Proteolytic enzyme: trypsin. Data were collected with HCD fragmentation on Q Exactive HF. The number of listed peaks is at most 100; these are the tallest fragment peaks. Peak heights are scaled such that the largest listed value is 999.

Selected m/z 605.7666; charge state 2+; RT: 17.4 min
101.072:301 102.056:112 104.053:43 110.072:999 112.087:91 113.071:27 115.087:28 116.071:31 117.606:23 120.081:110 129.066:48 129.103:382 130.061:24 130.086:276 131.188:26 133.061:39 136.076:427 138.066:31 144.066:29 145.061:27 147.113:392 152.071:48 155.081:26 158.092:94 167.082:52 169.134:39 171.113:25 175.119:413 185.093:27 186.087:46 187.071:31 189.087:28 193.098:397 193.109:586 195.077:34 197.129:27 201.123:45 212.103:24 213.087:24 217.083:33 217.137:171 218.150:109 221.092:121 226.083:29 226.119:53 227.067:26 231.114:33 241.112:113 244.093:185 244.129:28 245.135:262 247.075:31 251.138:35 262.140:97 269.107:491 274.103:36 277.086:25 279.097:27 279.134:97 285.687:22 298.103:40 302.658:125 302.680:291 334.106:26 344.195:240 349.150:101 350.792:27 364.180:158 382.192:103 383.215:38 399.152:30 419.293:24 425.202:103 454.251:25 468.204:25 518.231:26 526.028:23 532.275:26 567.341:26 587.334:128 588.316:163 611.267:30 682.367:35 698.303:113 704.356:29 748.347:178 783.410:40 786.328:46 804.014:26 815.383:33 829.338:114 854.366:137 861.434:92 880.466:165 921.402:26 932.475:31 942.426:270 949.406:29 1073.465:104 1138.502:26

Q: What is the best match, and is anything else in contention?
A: HMIMSGEYDK, 0.99

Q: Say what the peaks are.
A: 147.113 -> y1, 262.140 -> y2, 425.202 -> y3, 611.267 -> y5, 698.303 -> y6, 829.338 -> y7, 942.426 -> y8, 1073.465 -> y9, 269.107 -> b2, 382.192 -> b3, 786.328 -> b7, 129.103 -> y1-H2O, 130.086 -> y1-NH3, 244.129 -> y2-H2O, 364.180 -> b3-H2O, 241.112 -> a2, 274.103 -> SGE internal, 102.056 -> immonium E, 104.053 -> immonium M, 110.072 -> immonium H, 136.076 -> immonium Y

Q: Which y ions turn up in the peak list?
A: y1, y2, y3, y5, y6, y7, y8 and y9.